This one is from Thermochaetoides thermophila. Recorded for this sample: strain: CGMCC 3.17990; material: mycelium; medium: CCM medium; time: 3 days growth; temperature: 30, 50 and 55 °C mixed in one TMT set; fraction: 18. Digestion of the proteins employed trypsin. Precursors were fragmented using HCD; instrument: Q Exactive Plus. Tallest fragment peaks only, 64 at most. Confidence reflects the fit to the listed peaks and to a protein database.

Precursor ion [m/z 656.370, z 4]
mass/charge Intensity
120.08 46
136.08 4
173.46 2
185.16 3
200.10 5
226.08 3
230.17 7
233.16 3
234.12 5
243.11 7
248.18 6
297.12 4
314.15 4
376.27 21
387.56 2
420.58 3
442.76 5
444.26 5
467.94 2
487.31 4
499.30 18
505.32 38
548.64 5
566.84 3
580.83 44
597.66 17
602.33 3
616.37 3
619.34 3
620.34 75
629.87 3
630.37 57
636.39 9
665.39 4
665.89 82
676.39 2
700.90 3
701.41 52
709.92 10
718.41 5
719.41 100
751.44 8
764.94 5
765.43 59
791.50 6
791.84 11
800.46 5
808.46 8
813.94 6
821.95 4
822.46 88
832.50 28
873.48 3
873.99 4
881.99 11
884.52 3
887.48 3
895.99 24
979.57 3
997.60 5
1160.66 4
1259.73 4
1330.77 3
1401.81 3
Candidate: (tmt)-RDALAQLYVAAQNFIVDEK(tmt)
Conf.: confident, 99%
Competing matches: none
Modified residues: a TMT 6/10/11-plex tag on the N-terminus and a TMT 6/10/11-plex tag on K19
Theoretical neutral mass: 2621.4583 Da
Share of listed intensity explained: 83%
Bond coverage: 13 of 18
Species: Chaetomium thermophilum
Neutral mass: 2621.451 Da
Explained peaks: 719.41 (y4); 822.46 (b13^2); 665.89 (b10^2); 620.34 (y3); 765.43 (b12^2); 630.37 (b9^2); 701.41 (b11^2); 120.08 (imm F); 580.83 (b8^2); 505.32 (y2); 832.50 (y5); 895.99 (b14^2); 376.27 (y1); 499.30 (b7^2); 230.17 (whole tag); 243.11 (int QN); 813.94 (b13-NH3^2); 442.76 (b6^2); 997.60 (b7); 200.10 (int AQ); 136.08 (imm Y); 487.31 (y2-H2O); 1259.73 (b9); 1160.66 (b8); 314.15 (int AQN); 887.48 (b14-NH3^2); 979.57 (y6); 602.33 (y3-H2O); 884.52 (b6); 1401.81 (b11); 1330.77 (b10)